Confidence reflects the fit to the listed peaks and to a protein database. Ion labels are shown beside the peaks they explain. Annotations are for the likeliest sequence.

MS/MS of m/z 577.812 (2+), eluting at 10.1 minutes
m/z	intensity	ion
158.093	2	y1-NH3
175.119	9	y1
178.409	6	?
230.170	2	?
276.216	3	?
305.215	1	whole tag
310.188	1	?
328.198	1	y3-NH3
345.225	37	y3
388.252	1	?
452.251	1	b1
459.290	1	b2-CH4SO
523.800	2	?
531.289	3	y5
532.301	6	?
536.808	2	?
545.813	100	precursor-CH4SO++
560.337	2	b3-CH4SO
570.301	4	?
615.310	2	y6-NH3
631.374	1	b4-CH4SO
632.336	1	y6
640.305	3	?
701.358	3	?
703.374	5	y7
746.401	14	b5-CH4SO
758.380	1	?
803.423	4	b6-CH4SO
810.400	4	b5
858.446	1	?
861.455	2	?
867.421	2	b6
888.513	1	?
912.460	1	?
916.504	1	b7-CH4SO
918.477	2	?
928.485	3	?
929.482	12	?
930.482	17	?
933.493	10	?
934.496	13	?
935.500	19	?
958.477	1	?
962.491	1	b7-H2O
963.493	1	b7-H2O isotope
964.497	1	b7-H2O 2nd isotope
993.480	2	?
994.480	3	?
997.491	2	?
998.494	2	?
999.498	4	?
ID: (+304.21)-M(+15.99)ATADGLR
Match probability: 0.99
Other candidates: none
Molecular formula: C41[13C]7H84N12[15N]2O16S
Intensity explained: 60%
Backbone bonds with an ion: 6 of 7
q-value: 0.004
Protein match: Neutral alpha-glucosidase AB (GANAB, Q14697)
Protein positions: 581-588
Stretches of unproven order: A4-D5

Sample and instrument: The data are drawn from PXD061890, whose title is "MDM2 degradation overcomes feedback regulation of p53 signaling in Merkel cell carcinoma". The sample was taken from Homo sapiens. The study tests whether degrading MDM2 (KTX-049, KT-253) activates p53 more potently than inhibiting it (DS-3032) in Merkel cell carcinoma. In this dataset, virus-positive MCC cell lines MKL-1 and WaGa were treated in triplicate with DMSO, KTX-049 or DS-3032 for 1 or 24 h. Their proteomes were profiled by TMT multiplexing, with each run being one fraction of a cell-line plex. The enzyme used for digestion was trypsin. Acquisition details: instrument Orbitrap Fusion Lumos, fragmentation HCD.